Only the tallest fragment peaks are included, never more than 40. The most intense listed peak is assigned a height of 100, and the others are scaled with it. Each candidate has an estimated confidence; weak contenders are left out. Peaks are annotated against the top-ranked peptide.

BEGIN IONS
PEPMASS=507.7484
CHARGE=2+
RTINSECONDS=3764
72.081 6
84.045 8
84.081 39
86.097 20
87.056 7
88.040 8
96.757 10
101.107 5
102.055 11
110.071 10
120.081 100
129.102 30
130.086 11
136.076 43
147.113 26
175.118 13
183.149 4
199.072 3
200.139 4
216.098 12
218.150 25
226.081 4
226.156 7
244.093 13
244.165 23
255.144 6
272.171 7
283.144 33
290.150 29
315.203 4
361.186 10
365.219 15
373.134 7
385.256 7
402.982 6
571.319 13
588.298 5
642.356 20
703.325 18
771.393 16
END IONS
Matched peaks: immonium E-H2O at 84.045, immonium L/I at 86.097, a(1) at 87.056, immonium E at 102.055, y(1) at 175.118, a(2) at 216.098, b(2)-H2O at 226.081, b(2) at 244.093, y(2)-NH3 at 255.144, y(2) at 272.171, b(3) at 373.134, y(3) at 385.256, y(5) at 571.319, y(6) at 642.356, y(7) at 771.393
ID: NEEAGELPR (prob. 0.99)
Modifications: none; Elemental formula: C41H67N13O17; Monoisotopic mass: 1013.4778 Da; Share of listed intensity explained: 25%; From protein: 4-coumarate--CoA ligase (TRIADDRAFT_37979, B3S1W0); Measured neutral mass: 1013.482 Da

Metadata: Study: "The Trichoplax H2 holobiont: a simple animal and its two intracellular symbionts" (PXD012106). Species sampled: Trichoplax sp. H2. Sample details: material: whole animals. The protease here was trypsin. Acquisition details: instrument Q Exactive, fragmentation HCD.